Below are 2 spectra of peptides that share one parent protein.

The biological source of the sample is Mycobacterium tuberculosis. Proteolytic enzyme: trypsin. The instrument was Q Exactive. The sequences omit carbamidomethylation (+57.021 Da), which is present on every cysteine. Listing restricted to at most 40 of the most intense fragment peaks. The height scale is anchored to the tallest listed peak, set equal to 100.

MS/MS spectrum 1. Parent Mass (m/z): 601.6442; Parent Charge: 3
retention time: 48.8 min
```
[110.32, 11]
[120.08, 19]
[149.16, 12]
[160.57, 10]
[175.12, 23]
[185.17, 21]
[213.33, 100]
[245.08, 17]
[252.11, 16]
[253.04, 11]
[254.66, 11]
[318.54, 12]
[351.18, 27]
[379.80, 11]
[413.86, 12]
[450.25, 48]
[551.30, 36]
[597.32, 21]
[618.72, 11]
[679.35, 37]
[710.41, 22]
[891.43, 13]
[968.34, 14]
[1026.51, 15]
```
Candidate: NHVVFIADEVQTGFAR
Est. probability: 0.99
Peak identities: {"120.08": "immonium F", "175.12": "y1", "252.11": "b2", "351.18": "b3", "450.25": "b4", "551.30": "y5", "597.32": "b5", "679.35": "y6", "710.41": "b6"}

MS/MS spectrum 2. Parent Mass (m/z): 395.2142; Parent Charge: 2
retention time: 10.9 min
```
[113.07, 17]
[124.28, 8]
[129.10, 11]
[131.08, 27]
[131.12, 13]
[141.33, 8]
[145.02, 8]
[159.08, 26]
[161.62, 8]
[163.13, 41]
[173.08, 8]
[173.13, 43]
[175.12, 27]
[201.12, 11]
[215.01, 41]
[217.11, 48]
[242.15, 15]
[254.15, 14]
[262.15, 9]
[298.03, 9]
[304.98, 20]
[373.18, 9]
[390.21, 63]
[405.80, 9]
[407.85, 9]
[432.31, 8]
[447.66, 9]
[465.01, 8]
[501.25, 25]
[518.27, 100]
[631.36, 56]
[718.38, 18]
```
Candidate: ASLQQSR
Est. probability: 0.99
Peak identities: {"131.08": "a2", "159.08": "b2", "175.12": "y1", "201.12": "int SL", "242.15": "int LQ", "254.15": "b3-H2O", "262.15": "y2", "373.18": "y3-NH3", "390.21": "y3", "501.25": "y4-NH3", "518.27": "y4", "631.36": "y5", "718.38": "y6"}

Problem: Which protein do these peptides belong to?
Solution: 4-aminobutyrate aminotransferase (gabT, P9WQ79).

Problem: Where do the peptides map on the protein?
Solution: ASLQQSR (2-8), NHVVFIADEVQTGFAR (255-270).

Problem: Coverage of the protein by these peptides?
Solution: They cover 23 of 449 residues (5%).